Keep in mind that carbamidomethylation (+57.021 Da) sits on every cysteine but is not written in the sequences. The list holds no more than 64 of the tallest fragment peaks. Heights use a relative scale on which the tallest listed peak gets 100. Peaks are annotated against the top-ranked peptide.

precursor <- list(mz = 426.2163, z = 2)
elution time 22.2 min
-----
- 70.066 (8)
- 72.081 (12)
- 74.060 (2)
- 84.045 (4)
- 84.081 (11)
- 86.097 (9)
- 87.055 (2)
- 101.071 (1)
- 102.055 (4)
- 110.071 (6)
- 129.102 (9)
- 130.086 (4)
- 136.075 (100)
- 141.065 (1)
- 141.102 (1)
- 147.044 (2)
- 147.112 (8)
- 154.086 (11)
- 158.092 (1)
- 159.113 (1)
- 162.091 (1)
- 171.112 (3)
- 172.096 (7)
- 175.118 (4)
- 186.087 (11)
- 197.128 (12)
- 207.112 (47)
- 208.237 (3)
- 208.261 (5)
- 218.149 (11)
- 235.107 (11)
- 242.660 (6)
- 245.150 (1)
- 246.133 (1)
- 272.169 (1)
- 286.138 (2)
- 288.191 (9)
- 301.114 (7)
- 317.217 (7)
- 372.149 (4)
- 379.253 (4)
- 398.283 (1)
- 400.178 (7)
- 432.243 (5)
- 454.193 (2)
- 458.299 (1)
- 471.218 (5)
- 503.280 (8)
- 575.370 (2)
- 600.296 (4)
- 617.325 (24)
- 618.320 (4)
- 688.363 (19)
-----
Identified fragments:
- 72.081: immonium V
- 84.081: immonium K-NH3
- 87.055: immonium N
- 129.102: y1-H2O
- 130.086: y1-NH3
- 136.075: immonium Y
- 147.112: y1
- 158.092: int(AN-CO)
- 171.112: int(VA)
- 186.087: int(AN)
- 207.112: a2
- 218.149: y2
- 235.107: b2
- 286.138: int(ADV)
- 301.114: int(NAD)
- 317.217: y3
- 372.149: int(ANAD)
- 400.178: int(NADV)
- 432.243: y4
- 503.280: y5
- 600.296: y6-NH3
- 617.325: y6
- 688.363: y7
Candidate sequences: {"YANADVAK": "high"}
Calculated monoisotopic mass: 850.4185 Da
Precursor mass error: -0.5 ppm
Share of listed intensity explained: 73%
Bond coverage: 7 of 7
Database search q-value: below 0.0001
Source protein: Phosphate-binding protein (RAM_46195, A0A9R0P7J7)
Residues: 328-335
Organism: Amycolatopsis mediterranei
Order not fixed by the main ion series: none

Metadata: Source organism: Amycolatopsis mediterranei S699. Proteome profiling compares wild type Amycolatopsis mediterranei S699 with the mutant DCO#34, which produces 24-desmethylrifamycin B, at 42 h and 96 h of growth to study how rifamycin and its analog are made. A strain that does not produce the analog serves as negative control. Recorded for this sample: material: cells. Digestion was done with trypsin. Analysis was carried out on Q Exactive.